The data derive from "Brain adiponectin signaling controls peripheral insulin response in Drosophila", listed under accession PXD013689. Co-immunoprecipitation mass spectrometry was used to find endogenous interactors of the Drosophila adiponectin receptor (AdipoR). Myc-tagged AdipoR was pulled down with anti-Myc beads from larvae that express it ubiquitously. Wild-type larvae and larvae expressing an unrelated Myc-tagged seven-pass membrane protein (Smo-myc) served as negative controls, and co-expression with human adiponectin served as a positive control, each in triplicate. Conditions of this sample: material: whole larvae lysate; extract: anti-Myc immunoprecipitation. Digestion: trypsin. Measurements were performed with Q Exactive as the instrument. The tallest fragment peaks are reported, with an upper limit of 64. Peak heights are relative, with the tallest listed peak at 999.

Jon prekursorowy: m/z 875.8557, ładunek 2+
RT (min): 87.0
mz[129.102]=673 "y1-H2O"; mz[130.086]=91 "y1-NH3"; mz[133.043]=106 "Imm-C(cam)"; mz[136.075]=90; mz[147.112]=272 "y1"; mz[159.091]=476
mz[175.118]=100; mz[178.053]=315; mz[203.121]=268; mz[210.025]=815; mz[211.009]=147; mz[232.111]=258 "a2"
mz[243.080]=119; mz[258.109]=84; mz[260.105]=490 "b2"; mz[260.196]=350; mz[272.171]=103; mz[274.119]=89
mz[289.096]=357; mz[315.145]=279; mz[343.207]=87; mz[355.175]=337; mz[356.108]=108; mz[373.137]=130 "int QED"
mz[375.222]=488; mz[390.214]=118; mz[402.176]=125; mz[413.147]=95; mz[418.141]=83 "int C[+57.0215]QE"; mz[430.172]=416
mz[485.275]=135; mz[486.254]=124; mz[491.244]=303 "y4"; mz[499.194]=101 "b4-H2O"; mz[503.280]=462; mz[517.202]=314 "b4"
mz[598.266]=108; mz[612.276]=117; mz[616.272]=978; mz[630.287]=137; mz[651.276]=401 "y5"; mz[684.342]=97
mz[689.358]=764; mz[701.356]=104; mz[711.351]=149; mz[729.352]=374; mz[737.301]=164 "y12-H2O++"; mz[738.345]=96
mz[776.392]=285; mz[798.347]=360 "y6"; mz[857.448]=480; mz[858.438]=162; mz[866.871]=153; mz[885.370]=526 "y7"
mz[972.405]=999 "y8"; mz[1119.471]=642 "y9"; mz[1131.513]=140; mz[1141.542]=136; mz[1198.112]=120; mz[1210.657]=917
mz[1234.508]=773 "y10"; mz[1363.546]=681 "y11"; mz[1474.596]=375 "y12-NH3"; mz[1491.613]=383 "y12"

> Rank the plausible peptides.
* VC[+57.0215]QEDFSSFC[+57.0215]SQEK 99%

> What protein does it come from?
Golgi complex-localized glycoprotein 1, isoform B (Glg1, M9PIG4), residues 222 to 235.

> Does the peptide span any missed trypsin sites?
Count: 0.

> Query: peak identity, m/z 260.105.
Identity of m/z 260.105: b2 - the first 2 residues (VC), charge 1+.